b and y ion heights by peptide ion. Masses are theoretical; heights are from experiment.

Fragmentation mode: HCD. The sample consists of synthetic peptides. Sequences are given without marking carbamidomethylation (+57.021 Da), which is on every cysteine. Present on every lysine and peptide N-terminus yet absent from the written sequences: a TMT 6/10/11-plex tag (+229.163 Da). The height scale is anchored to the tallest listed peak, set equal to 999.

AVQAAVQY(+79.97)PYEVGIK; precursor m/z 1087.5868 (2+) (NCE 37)
1646.839/30 (y12)|1628.792/20 (b12)|1575.802/40 (y11)|1529.724/30 (b11)|1504.765/50 (y10)|1400.681/20 (b10)|1277.638/100 (y8)|1140.565/220 (b8)|1034.608/589 (y7)|937.556/50 (y6)
897.536/470 (b7)|774.492/150 (y5)|769.477/589 (b6)|670.409/999 (b5)|645.450/420 (y4)|599.371/779 (b4)|546.381/919 (y3)|528.334/829 (b3)|489.360/210 (y2)|400.276/679 (b2)
376.276/969 (y1)|301.207/729 (b1)

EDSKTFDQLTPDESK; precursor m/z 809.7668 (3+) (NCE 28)
1409.731/10 (b8)|1281.673/20 (b7)|1146.620/70 (y8)|1035.044/10 (y14 2+)|1019.577/20 (b5)|1018.562/40 (y7)|982.996/20 (b13 2+)|977.530/50 (y13 2+)|918.475/70 (b12 2+)|905.478/140 (y6)
812.435/440 (b10 2+)|804.430/859 (y5)|761.911/360 (b9 2+)|707.377/60 (y4)|705.369/380 (b8 2+)|641.340/999 (b7 2+)|592.350/220 (y3)|583.827/60 (b6 2+)|561.272/10 (b3)|510.292/40 (b5 2+)
474.240/160 (b2)|463.308/130 (y2)|459.768/40 (b4 2+)|453.243/50 (y6 2+)|402.719/130 (y5 2+)|376.276/70 (y1)|359.213/50 (b1)

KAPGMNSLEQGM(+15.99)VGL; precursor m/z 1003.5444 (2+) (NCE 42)
1386.781/60 (b9)|1257.739/60 (b8)|1144.655/120 (b7)|1057.623/140 (b6)|943.580/80 (b5)|812.539/80 (b4)|786.434/160 (b11 2+)|757.924/180 (b10 2+)|693.894/529 (b9 2+)|658.465/460 (b2)
629.373/370 (b8 2+)|587.428/839 (b1)|572.831/999 (b7 2+)|288.192/40 (y3)|189.123/70 (y2)|132.102/30 (y1)

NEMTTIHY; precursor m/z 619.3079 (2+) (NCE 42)
919.476/80 (b6)|806.392/709 (b5)|705.344/889 (b4)|604.296/789 (b3)|473.256/999 (b2)|344.213/280 (b1)|319.140/789 (y2)|182.081/150 (y1)